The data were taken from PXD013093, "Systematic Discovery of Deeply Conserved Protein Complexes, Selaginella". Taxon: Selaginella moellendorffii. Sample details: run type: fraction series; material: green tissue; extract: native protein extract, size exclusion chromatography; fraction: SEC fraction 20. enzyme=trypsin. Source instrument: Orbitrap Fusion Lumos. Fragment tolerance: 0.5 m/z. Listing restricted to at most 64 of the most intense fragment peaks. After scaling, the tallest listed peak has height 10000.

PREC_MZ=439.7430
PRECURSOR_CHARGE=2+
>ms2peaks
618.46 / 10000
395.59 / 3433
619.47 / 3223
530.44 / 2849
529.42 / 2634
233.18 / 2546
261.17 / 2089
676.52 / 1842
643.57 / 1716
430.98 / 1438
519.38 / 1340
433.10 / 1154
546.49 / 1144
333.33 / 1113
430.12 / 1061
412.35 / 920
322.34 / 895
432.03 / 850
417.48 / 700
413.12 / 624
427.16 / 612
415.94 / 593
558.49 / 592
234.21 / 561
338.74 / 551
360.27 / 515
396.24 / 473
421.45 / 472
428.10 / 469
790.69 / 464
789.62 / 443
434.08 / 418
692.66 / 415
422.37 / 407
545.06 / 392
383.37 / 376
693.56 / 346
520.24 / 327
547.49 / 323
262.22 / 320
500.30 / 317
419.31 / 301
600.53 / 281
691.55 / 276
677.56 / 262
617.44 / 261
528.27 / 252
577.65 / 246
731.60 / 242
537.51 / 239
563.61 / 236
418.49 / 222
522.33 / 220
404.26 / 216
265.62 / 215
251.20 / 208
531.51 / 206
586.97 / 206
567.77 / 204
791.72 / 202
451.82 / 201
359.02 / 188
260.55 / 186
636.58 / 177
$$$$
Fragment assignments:
y5: 618.46
y5 isotope: 619.47
a2: 233.18
b2: 261.17
precursor-H2O++: 430.98
y4: 519.38
b5: 546.49
y2: 333.33
b3: 360.27
y4 isotope: 520.24
b5 isotope: 547.49
y6: 731.60
Leading candidate: FIVADWK (95%)
PTMs: none
Elemental formula: C44H63N9O10
Calculated mass: 877.4698 Da
Share of listed intensity explained: 43%
Bond coverage: 4 of 6
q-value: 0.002
From protein: Glycosyltransferase (SELMODRAFT_186767, D8TA50)
Location: 398-404
Precursor neutral mass: 877.471 Da